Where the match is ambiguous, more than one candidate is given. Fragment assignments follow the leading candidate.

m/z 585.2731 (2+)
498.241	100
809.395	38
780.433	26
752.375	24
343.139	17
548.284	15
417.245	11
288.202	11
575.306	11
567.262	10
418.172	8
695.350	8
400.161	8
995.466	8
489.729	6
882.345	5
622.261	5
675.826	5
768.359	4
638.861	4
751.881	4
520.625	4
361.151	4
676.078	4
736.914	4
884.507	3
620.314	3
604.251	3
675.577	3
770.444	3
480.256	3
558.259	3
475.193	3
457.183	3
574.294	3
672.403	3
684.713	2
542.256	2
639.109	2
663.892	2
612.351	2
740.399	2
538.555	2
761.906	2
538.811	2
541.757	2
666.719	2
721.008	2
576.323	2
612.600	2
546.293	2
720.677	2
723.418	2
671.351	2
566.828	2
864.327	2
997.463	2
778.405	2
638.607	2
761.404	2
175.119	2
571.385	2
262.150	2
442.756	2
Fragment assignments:
- y1 +R, 175.12
- y2 +L, 288.20
- y3 +E, 417.25
- y4 +M, 548.28
- y5 +F, 695.35
- y6 +G, 752.38
- y7 +G, 809.40
- y8 +W, 995.47
- y8^2, 498.24
- y9^2 +S, 541.76
- b3 +SSW, 361.15
- b4 +G, 418.17
- b5 +G, 475.19
- b6 +F, 622.26
- b8 +ME, 882.35
- y8-NH3^2, 489.73
- b3-H2O, 343.14
- b4-H2O, 400.16
- b5-H2O, 457.18
- b6-H2O, 604.25
- b8-H2O, 864.33
- y9^2 13C, 542.26
What it could be:
* SSWGGFMELR - 99%
Formula: C52H76N14O15S; Calculated mass: 1168.5335 Da; Share of listed intensity explained: 66%; Bond coverage: 9 of 9; Stretches of unproven order: none

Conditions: The study develops a proteomic stable isotope probing method that identifies and quantifies 15N incorporation into thousands of proteins from microbial community samples. It was validated with acid mine drainage biofilm standards of known 15N enrichment and then used to follow 15N flow from established into regrowing biofilms over time. These runs are repeat injections of one dynamic SIP sample at the first time point. Recorded for this sample: organism: acid mine drainage microbial community; material: biofilm; time: time point 0; setting: laboratory bioreactor, 40 °C, aerobic. The proteins had been digested by trypsin. The fragmentation method was CID, and the measurements were made on LTQ Orbitrap Velos.